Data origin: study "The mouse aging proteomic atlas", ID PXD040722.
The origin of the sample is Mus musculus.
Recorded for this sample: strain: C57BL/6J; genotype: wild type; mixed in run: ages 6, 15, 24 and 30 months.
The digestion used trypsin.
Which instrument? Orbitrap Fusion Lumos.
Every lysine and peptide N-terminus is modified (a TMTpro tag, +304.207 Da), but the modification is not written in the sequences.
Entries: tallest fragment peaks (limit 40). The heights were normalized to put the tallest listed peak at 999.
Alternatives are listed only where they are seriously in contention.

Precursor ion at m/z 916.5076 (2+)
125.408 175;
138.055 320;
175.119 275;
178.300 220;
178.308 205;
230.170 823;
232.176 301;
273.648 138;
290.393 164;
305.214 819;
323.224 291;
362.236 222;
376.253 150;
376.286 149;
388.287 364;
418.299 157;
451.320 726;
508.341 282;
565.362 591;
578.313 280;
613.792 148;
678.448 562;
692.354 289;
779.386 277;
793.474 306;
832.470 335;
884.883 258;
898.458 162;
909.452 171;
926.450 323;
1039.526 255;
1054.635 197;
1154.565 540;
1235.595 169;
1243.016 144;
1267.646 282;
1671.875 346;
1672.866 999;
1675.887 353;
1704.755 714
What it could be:
1. GSENSFIDLGGK (confidence 99%)
Molecular formula: C68[13C]14H132N16[15N]4O26; Precursor error: +1.8 ppm; Matched intensity: 42%; Backbone bonds with an ion: 10 of 11; Taxon: Mus musculus; Observed mass: 1831.001 Da
Fragment matches: y(1) = 451.320, y(2) = 508.341, y(3) = 565.362, y(4) = 678.448, y(5) = 793.474, b(1) = 362.236, b(3) = 578.313, b(4) = 692.354, b(5) = 779.386, b(6) = 926.450, b(8) = 1154.565, b(9) = 1267.646, a(6) = 898.458, intact tag = 305.214